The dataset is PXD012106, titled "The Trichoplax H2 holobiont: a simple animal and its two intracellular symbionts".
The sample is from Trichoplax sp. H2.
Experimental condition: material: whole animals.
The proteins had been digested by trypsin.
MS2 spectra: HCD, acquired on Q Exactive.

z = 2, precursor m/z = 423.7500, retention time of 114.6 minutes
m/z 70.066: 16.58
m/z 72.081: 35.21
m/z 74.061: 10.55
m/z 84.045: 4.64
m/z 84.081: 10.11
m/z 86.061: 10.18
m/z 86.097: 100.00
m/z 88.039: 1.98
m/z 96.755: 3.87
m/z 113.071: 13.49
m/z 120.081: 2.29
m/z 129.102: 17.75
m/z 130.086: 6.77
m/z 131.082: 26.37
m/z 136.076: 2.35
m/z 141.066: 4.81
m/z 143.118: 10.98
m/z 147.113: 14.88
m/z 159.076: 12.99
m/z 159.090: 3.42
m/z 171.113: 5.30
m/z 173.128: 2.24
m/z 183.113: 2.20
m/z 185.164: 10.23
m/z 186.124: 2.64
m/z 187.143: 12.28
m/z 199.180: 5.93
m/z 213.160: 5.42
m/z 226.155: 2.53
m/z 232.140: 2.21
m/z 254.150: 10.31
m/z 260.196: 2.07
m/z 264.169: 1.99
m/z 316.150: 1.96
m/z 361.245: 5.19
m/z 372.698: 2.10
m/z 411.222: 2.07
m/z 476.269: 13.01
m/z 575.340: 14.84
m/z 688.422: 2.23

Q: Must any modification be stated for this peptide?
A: None.

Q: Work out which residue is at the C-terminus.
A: K, lysine.

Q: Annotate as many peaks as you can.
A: y1 (147.113); y2 (260.196); y3 (361.245); y4 (476.269); y5 (575.340); y6 (688.422); b2 (159.076); y1-H2O (129.102); y1-NH3 (130.086); b2-H2O (141.066); b3-H2O (254.150); a2 (131.082); LV-CO internal (185.164); LV internal (213.160); VDT internal (316.150); V immonium (72.081); T immonium (74.061); K-NH3 immonium (84.081); L/I immonium (86.097); D immonium (88.039)

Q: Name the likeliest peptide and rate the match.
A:
1. GTLVDTLK - 99%